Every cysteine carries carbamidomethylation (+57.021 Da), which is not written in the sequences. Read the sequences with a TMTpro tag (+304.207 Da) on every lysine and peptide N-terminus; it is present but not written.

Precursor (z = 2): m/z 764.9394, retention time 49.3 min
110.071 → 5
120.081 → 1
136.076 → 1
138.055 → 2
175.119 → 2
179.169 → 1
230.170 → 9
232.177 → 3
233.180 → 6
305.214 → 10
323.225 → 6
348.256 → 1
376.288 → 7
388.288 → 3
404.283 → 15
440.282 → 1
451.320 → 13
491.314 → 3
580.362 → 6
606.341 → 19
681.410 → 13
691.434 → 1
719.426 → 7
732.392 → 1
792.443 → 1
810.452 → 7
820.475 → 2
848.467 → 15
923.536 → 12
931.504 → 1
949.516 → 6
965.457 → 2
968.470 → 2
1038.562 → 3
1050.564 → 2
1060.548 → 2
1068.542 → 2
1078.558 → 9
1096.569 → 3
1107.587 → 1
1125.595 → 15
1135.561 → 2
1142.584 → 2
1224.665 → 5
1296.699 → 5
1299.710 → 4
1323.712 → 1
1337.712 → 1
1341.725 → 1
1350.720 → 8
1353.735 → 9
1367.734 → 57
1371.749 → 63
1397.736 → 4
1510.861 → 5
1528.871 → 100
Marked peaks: {"y1": 451.32, "y2": 580.36, "y3": 681.41, "y4": 810.45, "y5": 923.54, "y6": 1038.56, "y7": 1125.60, "b1": 404.28, "b2": 491.31, "b3": 606.34, "b4": 719.43, "b5": 848.47, "b6": 949.52, "b7": 1078.56, "y4-H2O": 792.44, "y7-H2O": 1107.59, "b6-H2O": 931.50, "b7-H2O": 1060.55, "a1": 376.29, "a4": 691.43, "a5": 820.48, "a7": 1050.56, "precursor": 1528.87, "cleaved tag": 305.21}
Leading candidate: VSDLETEK
Match probability: 99%
Other contenders: none found
Modifications: only the fixed ones
Precursor mass error: +0.1 ppm
Share of listed intensity explained: 55%
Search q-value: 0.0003
From protein: Golgin subfamily A member 4 (Golga4, Q5U4E6)
Neutral mass: 1527.864 Da
Stretches of unproven order: none

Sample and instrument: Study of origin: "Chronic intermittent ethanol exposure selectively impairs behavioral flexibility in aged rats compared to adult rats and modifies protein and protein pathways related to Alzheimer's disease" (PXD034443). Sampled organism(s): Rattus norvegicus. The sample: material: hippocampus; time: aged (70 weeks old at start); tmt mix: ethanol gavage and water gavage rats; fraction: 18. The protease here was trypsin. The instrument in this experiment was Q Exactive HF.